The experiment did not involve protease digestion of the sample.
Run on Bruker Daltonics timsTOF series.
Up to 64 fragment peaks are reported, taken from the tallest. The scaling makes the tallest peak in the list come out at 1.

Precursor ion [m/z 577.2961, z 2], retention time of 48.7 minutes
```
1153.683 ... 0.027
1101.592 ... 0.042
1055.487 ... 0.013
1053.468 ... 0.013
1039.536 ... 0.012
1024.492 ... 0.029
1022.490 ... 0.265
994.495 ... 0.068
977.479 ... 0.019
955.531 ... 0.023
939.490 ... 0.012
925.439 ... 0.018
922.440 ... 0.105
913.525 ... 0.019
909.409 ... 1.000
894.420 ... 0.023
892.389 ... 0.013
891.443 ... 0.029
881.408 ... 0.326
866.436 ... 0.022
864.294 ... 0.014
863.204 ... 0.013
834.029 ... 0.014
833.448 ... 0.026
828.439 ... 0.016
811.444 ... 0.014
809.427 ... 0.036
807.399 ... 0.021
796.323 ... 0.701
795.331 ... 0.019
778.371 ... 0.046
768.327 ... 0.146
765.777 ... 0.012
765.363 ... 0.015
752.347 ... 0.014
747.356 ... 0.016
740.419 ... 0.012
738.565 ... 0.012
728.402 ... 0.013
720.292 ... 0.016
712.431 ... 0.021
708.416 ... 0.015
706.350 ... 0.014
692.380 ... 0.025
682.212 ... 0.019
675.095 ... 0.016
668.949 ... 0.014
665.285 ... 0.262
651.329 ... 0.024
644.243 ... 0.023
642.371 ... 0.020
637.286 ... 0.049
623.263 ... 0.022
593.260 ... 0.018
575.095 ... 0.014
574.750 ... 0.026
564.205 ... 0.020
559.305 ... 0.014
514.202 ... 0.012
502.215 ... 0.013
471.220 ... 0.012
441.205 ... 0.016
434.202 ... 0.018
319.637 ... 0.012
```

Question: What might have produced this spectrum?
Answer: ERDTYMLLL
ID confidence: 99%

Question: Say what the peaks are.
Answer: 637.29 a(5) | 665.29 b(5) | 768.33 a(6) | 796.32 b(6) | 881.41 a(7) | 892.39 b(7)-NH3 | 909.41 b(7) | 994.50 a(8) | 1022.49 b(8)
Likely also present: TMDDFRWAL, charge 2, m/z 577.76; its peaks: 692.38 y(5) | 807.40 y(6) | 922.44 y(7) | 1053.47 y(8)